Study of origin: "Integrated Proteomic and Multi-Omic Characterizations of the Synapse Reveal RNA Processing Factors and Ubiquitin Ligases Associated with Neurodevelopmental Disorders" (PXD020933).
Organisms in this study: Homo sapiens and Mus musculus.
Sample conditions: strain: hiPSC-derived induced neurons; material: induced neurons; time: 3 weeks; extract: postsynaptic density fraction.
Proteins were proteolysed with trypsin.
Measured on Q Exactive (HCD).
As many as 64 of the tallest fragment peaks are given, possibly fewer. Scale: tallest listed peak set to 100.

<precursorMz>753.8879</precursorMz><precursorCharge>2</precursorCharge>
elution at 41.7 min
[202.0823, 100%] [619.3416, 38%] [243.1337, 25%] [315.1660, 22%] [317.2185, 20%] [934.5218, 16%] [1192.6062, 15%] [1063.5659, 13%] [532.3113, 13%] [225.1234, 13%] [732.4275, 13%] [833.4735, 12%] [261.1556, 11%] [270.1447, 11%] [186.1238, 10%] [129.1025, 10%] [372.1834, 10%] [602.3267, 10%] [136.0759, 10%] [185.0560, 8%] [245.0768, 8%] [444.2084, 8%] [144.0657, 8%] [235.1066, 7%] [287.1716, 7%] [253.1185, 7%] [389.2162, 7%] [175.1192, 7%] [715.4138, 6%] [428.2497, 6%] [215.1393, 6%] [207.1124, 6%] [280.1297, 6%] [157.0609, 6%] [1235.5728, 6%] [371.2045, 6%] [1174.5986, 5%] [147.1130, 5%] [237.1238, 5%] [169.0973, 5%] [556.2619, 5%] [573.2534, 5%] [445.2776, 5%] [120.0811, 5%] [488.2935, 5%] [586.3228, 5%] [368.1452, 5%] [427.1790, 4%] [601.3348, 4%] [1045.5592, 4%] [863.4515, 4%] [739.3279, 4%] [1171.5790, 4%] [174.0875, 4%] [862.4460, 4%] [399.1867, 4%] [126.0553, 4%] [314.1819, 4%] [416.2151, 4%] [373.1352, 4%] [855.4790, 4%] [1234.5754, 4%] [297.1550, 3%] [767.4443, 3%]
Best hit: SNIEETTISSQK[Carbamidomethyl]I (likely)
Measured neutral mass: 1505.761 Da
Marked peaks:
317.2185	y2
445.2776	y3
532.3113	y4
619.3416	y5
732.4275	y6
833.4735	y7
934.5218	y8
1063.5659	y9
1192.6062	y10
202.0823	b2
315.1660	b3
444.2084	b4
573.2534	b5
428.2497	y3-NH3
601.3348	y5-H2O
1045.5592	y9-H2O
1174.5986	y10-H2O
185.0560	b2-NH3
297.1550	b3-H2O
427.1790	b4-NH3
174.0875	a2
287.1716	a3
416.2151	a4
215.1393	internal TI
225.1234	internal IE-H2O
243.1337	internal IE
314.1819	internal QK[Carbamidomethyl]